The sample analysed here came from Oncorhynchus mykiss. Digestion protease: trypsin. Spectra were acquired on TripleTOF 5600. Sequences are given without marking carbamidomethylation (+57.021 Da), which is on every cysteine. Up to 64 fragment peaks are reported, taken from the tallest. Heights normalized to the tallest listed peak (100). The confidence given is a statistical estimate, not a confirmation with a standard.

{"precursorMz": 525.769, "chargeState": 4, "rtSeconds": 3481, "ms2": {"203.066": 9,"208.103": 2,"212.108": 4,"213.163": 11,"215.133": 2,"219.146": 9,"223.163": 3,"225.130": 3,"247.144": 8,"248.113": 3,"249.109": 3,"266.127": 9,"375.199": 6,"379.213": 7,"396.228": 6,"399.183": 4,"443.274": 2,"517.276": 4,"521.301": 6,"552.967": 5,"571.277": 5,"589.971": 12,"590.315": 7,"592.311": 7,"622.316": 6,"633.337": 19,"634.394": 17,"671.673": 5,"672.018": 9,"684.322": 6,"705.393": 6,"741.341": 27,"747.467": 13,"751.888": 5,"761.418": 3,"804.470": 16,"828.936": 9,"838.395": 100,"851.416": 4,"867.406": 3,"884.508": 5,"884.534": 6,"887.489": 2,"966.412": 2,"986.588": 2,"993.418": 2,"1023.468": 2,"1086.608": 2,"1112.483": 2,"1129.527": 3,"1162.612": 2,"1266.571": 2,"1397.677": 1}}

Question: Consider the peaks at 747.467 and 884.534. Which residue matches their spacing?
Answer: Gap: 137.067 | Match: histidine (H) | Residue mass: 137.059

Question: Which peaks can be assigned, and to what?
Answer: 203.066 b2; 521.301 y4; 633.337 y15+++; 634.394 y5; 671.673 y16+++; 747.467 y6; 751.888 y12-NH3++; 828.936 y13++; 884.534 y7; 1162.612 y9

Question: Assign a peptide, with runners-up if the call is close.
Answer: SDIQHQTQDYHILFNIK (confident)

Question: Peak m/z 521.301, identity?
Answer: m/z: 521.301 | Ion: y4 | Description: the last 4 residues (FNIK), charge 1+

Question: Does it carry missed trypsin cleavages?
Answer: It has none.

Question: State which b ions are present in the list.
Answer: b2.

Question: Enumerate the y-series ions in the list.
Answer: y4, y5, y6, y7, y9, y13, y15 and y16.